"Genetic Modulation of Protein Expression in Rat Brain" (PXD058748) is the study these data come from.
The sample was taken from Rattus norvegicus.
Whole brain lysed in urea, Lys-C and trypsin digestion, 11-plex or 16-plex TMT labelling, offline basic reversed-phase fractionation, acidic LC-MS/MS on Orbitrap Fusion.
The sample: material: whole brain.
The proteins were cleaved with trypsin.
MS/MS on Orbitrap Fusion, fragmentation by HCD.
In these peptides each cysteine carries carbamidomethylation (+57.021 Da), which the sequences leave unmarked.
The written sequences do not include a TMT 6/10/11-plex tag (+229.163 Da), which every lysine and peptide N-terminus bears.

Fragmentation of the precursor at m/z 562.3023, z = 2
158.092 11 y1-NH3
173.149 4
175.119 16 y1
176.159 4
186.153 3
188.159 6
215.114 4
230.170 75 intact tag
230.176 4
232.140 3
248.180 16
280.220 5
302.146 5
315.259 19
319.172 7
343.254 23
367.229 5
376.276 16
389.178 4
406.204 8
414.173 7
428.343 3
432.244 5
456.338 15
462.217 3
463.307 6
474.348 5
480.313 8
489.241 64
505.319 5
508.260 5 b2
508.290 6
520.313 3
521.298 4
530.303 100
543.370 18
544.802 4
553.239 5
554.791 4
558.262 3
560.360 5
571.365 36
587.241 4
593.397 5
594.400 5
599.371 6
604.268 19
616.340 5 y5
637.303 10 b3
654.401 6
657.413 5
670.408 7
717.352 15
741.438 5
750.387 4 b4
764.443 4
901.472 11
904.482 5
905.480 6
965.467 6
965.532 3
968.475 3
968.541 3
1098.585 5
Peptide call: YDELQAR [probable]
Modifications: only the fixed ones | Formula: C46[13C]4H79N12[15N]O16 | Mass error: +2.5 ppm | Matched intensity: 18% | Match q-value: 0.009 | Protein's organism: Rattus norvegicus | Order taken from the database: Y1-D2, Q5-A6